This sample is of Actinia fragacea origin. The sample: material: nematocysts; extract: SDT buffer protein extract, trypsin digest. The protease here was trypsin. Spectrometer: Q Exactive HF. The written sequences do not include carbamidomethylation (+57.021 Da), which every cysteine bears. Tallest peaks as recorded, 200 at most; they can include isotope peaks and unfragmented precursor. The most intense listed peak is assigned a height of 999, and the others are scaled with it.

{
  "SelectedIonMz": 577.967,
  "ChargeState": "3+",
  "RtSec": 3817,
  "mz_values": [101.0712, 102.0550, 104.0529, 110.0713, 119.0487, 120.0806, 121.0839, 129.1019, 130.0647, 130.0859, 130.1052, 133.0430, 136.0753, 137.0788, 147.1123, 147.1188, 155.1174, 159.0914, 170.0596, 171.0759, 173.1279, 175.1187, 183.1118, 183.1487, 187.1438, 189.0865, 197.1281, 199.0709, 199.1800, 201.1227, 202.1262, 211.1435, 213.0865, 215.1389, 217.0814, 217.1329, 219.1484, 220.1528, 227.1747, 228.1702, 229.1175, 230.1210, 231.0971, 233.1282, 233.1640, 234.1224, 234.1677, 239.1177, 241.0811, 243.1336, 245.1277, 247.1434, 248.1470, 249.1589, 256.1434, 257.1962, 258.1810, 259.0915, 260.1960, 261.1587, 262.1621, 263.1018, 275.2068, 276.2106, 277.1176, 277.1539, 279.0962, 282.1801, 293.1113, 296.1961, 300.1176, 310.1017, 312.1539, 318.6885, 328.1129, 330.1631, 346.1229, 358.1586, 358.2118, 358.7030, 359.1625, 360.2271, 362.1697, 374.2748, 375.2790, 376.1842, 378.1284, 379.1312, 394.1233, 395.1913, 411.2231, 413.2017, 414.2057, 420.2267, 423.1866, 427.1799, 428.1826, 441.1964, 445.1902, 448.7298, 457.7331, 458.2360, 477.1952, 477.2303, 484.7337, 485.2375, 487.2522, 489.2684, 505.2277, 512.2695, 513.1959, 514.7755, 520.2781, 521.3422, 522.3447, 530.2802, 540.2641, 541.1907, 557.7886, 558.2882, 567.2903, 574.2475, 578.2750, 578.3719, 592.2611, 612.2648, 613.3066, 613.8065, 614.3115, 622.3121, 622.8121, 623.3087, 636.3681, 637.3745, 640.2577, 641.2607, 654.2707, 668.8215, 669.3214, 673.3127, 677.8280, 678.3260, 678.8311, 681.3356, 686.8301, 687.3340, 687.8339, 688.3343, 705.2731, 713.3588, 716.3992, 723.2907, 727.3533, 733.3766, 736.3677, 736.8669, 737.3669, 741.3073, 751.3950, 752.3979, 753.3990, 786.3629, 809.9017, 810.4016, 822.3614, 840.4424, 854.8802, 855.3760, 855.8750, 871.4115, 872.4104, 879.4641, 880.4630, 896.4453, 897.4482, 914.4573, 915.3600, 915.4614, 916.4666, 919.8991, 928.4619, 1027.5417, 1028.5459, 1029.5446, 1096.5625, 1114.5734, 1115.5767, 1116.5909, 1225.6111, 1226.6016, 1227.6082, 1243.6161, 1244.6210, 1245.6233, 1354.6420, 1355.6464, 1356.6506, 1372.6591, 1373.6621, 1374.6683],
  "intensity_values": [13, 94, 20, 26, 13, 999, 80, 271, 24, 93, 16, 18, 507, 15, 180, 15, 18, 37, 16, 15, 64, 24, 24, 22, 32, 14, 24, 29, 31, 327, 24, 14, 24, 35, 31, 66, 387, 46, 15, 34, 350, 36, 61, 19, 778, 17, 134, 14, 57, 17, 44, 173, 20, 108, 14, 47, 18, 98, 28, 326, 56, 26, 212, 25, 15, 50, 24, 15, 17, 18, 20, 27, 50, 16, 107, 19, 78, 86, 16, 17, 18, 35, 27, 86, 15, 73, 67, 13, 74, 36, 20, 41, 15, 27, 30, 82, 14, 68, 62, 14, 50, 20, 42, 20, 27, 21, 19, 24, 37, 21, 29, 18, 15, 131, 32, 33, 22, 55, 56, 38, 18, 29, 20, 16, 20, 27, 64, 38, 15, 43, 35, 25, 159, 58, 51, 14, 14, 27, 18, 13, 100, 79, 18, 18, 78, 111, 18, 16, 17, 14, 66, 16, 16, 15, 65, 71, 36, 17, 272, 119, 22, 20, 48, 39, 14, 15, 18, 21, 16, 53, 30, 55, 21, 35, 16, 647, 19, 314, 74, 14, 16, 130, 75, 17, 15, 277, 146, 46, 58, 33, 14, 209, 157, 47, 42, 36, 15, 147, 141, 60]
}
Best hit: IFVEESIYDDFVKK
Match confidence: near certain, 99%
PTMs: none; Formula: C82H122N16O25; Calculated mass: 1730.8767 Da; Explained intensity: 84%; Bond coverage: 13 of 13; Observed mass: 1730.879 Da
Labelled peaks:
120.0806	imm(F)
233.1640	a2
914.4573	y7
136.0753	imm(Y)
219.1484	int FV-CO
229.1175	int VE
201.1227	int SI
261.1587	b2
915.4614	y7 isotope
1114.5734	y9
751.3950	y6
129.1019	y1-H2O
275.2068	y2
1243.6161	y10
147.1123	y1
247.1434	int FV
636.3681	y5
1244.6210	y10 isotope
1372.6591	y11
1115.5767	y9 isotope
1373.6621	y11 isotope
234.1677	a2 isotope
521.3422	y4
1027.5417	y8
752.3979	y6 isotope
687.3340	b6-H2O
249.1589	int IY-CO
328.1129	int EES-H2O
677.8280	y11-H2O^2+
259.0915	int EE
102.0550	imm(E)
130.0859	y1-NH3
374.2748	y3
358.1586	int VEE
121.0839	imm(F) isotope
678.3260	y11-H2O^2+ isotope
346.1229	int EES
686.8301	y11^2+
1028.5459	y8 isotope
394.1233	int YDD
916.4666	y7 2nd isotope
376.1842	int FVE
736.8669	y12^2+ isotope
378.1284	int DDF
736.3677	y12^2+
173.1279	int SI-CO
613.3066	y10-H2O^2+
445.1902	int VEES
231.0971	int EE-CO
1374.6683	y11 2nd isotope
1225.6111	y10-H2O
637.3745	y5 isotope
241.0811	int EE-H2O
262.1621	b2 isotope
557.7886	y9^2+
541.1907	int YDDF
312.1539	int ESI-H2O
457.7331	y7^2+
277.1539	int IY
809.9017	y13^2+
257.1962	y2-H2O
1245.6233	y10 2nd isotope
220.1528	int FV-CO isotope
622.3121	y10^2+
1354.6420	y11-H2O
477.1952	int DDFV
810.4016	y13^2+ isotope
613.8065	y10-H2O^2+ isotope
558.2882	y9^2+ isotope
505.2277	int FVEE
737.3669	y12^2+ 2nd isotope
1355.6464	y11-H2O isotope
230.1210	int VE isotope
622.8121	y10^2+ isotope
360.2271	b3
896.4453	y7-H2O
228.1702	int VK
522.3447	y4 isotope
217.0814	int ES
199.0709	int ES-H2O
362.1697	int DFV
263.1018	int DF
276.2106	y2 isotope
623.3087	y10^2+ 2nd isotope
279.0962	int YD
183.1118	int SI-H2O
489.2684	b4
202.1262	int SI isotope
753.3990	y6 2nd isotope
248.1470	int FV isotope
458.2360	y7^2+ isotope
330.1631	int ESI
678.8311	y11-H2O^2+ 2nd isotope
359.1625	int VEE isotope
258.1810	y2-NH3
1029.5446	y8 2nd isotope
318.6885	y5^2+
130.1052	y1-H2O isotope
897.4482	y7-H2O isotope
688.3343	b6-H2O isotope
1356.6506	y11-H2O 2nd isotope
375.2790	y3 isotope
137.0788	imm(Y) isotope
1096.5625	y9-H2O
614.3115	y10-H2O^2+ 2nd isotope
189.0865	int ES-CO
448.7298	y7-H2O^2+
379.1312	int DDF isotope